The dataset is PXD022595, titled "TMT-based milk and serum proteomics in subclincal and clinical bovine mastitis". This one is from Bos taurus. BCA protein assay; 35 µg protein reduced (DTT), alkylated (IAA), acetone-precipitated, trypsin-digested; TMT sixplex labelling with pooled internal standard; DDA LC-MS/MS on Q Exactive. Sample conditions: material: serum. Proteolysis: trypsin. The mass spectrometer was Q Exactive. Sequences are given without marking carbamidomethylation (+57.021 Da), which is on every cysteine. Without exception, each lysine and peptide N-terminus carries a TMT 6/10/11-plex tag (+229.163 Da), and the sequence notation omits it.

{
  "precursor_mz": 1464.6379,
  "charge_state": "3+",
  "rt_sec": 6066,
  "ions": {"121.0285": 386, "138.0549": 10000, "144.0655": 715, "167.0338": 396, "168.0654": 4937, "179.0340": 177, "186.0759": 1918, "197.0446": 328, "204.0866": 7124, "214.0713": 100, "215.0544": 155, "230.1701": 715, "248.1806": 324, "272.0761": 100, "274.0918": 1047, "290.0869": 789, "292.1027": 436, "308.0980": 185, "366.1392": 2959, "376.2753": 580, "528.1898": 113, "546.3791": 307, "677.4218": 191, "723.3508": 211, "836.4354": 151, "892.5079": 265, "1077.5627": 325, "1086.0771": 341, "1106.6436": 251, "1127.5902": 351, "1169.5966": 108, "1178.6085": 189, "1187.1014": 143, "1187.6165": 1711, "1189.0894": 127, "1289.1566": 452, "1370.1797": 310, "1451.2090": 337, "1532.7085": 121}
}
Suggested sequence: SNYELN(HexNAc4Hex5NeuAc1NeuGc1)DTLSQMGIK
Estimated confidence: 0.90
Modified residues: an N-glycan of composition HexNAc4Hex5NeuAc1NeuGc1 on N6
Precursor error: -2.3 ppm
Matched intensity: 92%
Cleavages seen: 7 of 14
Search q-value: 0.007
Neutral mass: 4390.892 Da
Order taken from the database: S1-E4, N6-D7, T8-L9, S10-Q11, G13-I14
Ion assignments:
ox HexNAc fragment 138.0549
ox HexNAc 204.0866
ox HexNAc-2H2O 168.0654
ox HexHexNAc 366.1392
ox HexNAc-H2O 186.0759
Y1(2+) 1187.6165
ox NeuAc-H2O 274.0918
ox NeuGc-H2O 290.0869
ox HexNAc fragment 144.0655
intact tag 230.1701
y_1 376.2753
Y2(2+) 1289.1566
ox NeuAc 292.1027
Y0(2+) 1086.0771
Y4(2+) 1451.2090
Y3(2+) 1370.1797
y_3 546.3791
y_6 892.5079
y_8 1106.6436
b_4 723.3508
y_4 677.4218
ox NeuGc 308.0980
b_5 836.4354
ox Hex2HexNAc 528.1898